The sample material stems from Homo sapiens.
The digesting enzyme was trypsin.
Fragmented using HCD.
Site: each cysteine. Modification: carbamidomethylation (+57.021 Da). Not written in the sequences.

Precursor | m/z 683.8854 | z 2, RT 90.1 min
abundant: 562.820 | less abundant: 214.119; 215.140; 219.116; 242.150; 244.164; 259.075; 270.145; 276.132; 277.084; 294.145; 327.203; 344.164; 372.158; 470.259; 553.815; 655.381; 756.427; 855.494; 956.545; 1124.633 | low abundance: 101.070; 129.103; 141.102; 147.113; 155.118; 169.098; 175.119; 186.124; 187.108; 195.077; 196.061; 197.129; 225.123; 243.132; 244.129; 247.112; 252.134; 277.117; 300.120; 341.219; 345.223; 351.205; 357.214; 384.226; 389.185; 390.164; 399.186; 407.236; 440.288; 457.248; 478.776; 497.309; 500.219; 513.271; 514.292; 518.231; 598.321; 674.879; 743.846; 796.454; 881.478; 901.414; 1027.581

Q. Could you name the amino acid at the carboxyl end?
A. K, that is, lysine.

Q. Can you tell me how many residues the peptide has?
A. The peptide has 13 residues.

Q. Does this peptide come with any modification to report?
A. No modifications to list.

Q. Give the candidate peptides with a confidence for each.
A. ELPATVTGKPEPK, 99%

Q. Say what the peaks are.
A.
129.103	y1-18
141.102	int(PA-28)
147.113	y1
169.098	int(PA)
186.124	int(GK)
215.140	a2
225.123	b2-18
243.132	b2
244.164	y2
252.134	int(PAT-18)
270.145	int(PAT)
384.226	int(TGKP)
470.259	y4
478.776	y9(2+)
514.292	y10(2+)
553.815	y11-18(2+)
562.820	y11(2+)
655.381	y6
674.879	precursor-18(2+)
756.427	y7
855.494	y8
956.545	y9
1027.581	y10
1124.633	y11

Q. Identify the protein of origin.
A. Titin (TTN, Q8WZ42), residues 14636 to 14648.

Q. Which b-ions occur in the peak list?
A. b2.

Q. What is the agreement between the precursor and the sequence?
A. The calculated m/z comes out at 683.8825, for an error of +4.3 ppm.